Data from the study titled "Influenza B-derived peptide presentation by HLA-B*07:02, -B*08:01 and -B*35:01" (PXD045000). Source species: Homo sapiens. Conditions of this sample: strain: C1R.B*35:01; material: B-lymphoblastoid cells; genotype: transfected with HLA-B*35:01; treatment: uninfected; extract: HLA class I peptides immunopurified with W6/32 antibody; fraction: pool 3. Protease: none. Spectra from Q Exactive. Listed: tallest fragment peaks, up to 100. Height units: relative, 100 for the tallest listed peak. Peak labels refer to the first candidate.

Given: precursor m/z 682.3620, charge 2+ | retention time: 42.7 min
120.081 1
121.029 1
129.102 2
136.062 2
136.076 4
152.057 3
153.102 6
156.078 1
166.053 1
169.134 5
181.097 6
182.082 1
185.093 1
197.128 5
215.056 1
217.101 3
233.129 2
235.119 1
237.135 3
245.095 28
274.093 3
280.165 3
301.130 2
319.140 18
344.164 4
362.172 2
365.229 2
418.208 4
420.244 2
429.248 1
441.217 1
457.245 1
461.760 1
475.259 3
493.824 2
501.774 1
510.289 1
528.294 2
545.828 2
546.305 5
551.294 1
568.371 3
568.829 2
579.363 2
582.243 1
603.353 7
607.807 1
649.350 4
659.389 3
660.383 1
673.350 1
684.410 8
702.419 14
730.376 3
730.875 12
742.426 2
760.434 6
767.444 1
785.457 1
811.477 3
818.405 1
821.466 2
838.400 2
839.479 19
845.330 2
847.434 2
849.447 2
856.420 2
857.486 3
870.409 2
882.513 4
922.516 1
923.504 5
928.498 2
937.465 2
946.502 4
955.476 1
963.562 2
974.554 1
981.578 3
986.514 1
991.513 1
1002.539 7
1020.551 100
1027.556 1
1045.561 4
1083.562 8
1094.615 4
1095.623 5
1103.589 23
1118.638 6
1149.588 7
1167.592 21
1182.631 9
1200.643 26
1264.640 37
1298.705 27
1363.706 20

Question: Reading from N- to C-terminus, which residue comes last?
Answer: That is tyrosine (Y).

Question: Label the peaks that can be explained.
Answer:
1020.551 y8
1264.640 y10
245.095 internal PM(ox)
1200.643 y10-CH4SO
1103.589 y9-CH4SO
1167.592 y9
1363.706 precursor
319.140 y2
702.419 internal PYTLKV
1182.631 b10
603.353 internal PYTLK
1149.588 y9-H2O
1002.539 y8-H2O
760.434 y6
1118.638 b10-CH4SO
197.128 b2
169.134 a2
923.504 y7
546.305 y4
882.513 b8-CH4SO
946.502 b8
136.076 imm. Y
344.164 b3
418.208 y3
280.165 b3-CH4SO
659.389 y5
217.101 internal PM(ox)-CO
237.135 internal VH
981.578 b9-CH4SO
928.498 b8-H2O
301.130 y2-H2O
742.426 y6-H2O
365.229 internal KVH
528.294 y4-H2O
362.172 internal PYT
818.405 b7
1027.556 b9-H2O
182.082 y1
673.350 precursor-H2O++
501.774 y8-H2O++
441.217 b4

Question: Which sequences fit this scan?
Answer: VPM(ox)PYTLKVHY, probability 0.99

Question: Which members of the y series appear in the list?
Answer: y1, y2, y3, y4, y5, y6, y7, y8, y9 and y10.

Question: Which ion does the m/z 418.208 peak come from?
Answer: Peak at m/z 418.208, assigned y3: the last 3 residues (VHY), charge 1+.

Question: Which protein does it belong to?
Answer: Neutrophil cytosol factor 2 (NCF2, P19878), residues 348 to 358.